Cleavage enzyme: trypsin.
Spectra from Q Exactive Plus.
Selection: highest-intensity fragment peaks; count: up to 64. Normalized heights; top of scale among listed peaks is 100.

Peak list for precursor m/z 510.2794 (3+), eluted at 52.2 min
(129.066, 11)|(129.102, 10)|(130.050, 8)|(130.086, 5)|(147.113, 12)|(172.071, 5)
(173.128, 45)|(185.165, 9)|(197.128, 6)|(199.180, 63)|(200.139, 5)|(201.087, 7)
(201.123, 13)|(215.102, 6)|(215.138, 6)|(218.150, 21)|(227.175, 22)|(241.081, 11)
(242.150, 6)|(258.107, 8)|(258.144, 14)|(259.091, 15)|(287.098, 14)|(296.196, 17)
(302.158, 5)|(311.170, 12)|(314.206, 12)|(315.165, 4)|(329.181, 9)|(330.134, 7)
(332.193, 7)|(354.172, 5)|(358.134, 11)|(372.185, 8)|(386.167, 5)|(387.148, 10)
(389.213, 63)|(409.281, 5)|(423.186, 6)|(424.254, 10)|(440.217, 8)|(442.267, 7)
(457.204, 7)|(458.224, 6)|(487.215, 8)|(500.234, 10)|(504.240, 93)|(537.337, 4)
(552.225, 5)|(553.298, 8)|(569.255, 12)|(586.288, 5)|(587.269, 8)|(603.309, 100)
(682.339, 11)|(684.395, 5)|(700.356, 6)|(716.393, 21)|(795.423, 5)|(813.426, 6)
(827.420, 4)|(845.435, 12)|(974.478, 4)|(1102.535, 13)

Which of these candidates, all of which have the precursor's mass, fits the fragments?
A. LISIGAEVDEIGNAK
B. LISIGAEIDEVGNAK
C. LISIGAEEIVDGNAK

Which one? C, LISIGAEEIVDGNAK. b and y ion matches: 10 for A, 10 for B and 15 for C.

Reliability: 99%
Annotated peaks: 129.066: int GA, 129.102: y(1)-H2O, 130.086: y(1)-NH3, 147.113: y(1), 172.071: int GN, 199.180: a(2), 200.139: y(2)-H2O, 201.087: int AE, 201.123: y(2)-NH3, 215.102: int VD, 218.150: y(2), 227.175: b(2), 241.081: int EE-H2O, 242.150: int IGA, 258.107: int GAE, 258.144: int SIG, 259.091: int EE, 287.098: int DGN, 296.196: b(3)-H2O, 302.158: y(6)++, 314.206: b(3), 315.165: y(3)-NH3, 329.181: int SIGA, 332.193: y(3), 358.134: int DGNA, 372.185: y(4)-NH3, 386.167: int VDGN, 387.148: int GAEE, 389.213: y(4), 409.281: b(4)-H2O, 487.215: y(5)-NH3, 504.240: y(5), 537.337: b(6)-H2O, 586.288: y(6)-NH3, 603.309: y(6), 684.395: b(7), 716.393: y(7), 795.423: b(8)-H2O, 813.426: b(8), 827.420: y(8)-H2O, 845.435: y(8), 974.478: y(9), 1102.535: y(11)